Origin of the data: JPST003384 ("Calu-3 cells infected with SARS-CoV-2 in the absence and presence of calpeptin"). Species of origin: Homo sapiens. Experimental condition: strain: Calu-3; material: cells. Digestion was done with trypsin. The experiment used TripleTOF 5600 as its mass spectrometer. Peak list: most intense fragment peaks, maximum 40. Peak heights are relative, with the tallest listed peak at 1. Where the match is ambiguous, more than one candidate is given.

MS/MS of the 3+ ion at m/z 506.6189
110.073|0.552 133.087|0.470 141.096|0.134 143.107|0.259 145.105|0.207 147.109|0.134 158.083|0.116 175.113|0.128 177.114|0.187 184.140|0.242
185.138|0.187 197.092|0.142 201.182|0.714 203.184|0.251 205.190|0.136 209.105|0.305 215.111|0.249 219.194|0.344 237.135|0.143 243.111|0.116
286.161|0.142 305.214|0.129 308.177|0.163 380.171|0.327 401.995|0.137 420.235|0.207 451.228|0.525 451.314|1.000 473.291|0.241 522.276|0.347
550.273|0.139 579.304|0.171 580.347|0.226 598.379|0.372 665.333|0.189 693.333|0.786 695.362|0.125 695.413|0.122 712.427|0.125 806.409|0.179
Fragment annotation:
Imm-H	110.07
b2-18	197.09
b4	451.23
y1	451.31
b5	522.28
y2	598.38
a7	665.33
b7	693.33
y3-17	695.41
y3	712.43
b8	806.41
Plausible peptides: {"[Acetyl]-TAVHAGNINFK[iTRAQ8plex]": 0.99}
Formula: C61[13C]7H108N19[15N]O19 | Calculated monoisotopic mass: 1516.8305 Da | Share of listed intensity explained: 41% | Bonds covered: 6 of 10 | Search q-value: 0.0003 | Protein match: Catenin alpha-1 (CTNNA1, P35221) | Taxon: Homo sapiens | Order not shown by the fragments: T1-H4, G6-N7